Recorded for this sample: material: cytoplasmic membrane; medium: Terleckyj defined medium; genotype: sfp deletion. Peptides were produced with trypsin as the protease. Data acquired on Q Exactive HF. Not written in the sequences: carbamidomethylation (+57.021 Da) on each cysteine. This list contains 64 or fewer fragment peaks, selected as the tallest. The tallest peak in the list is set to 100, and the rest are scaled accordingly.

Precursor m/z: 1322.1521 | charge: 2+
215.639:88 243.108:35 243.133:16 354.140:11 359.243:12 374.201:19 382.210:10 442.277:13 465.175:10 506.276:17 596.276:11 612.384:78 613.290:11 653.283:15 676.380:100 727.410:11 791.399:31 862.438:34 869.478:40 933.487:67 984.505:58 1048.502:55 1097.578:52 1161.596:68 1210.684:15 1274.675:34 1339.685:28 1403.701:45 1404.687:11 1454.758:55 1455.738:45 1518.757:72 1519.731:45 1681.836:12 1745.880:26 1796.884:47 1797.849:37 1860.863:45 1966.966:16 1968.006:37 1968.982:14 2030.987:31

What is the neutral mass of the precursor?
Take the m/z, subtract 1.00728, multiply what remains by 2, and you get 2642.290 Da.

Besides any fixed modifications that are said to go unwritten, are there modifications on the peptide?
Yes, this peptide has oxidation on M21.

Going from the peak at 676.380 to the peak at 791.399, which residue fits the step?
Gap of 115.019 observed, consistent with residue mass 115.027 for aspartate (D).

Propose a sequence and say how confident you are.
1. IENQQGIDNIDEIIDAADGIM[Oxidation]IAR	almost certain, 99%

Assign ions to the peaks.
ion	m/z
int(NQ)	243.11
b_2	243.13
y_3	359.24
y_4-CH4SO	442.28
y_4	506.28
b_5-NH3	596.28
y_6-CH4SO	612.38
b_5	613.29
b_6-NH3	653.28
y_6	676.38
y_7-CH4SO	727.41
y_7	791.40
y_8	862.44
y_9-CH4SO	869.48
y_9	933.49
y_10-CH4SO	984.51
y_10	1048.50
y_11	1161.60
y_12-CH4SO	1210.68
y_12	1274.68
y_13	1403.70
y_14	1518.76
y_16	1745.88
y_19	2030.99

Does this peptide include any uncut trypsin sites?
Missed cleavages: none.

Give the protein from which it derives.
Pyruvate kinase (pyk, A0AAX1K3G1), residues 249 to 272.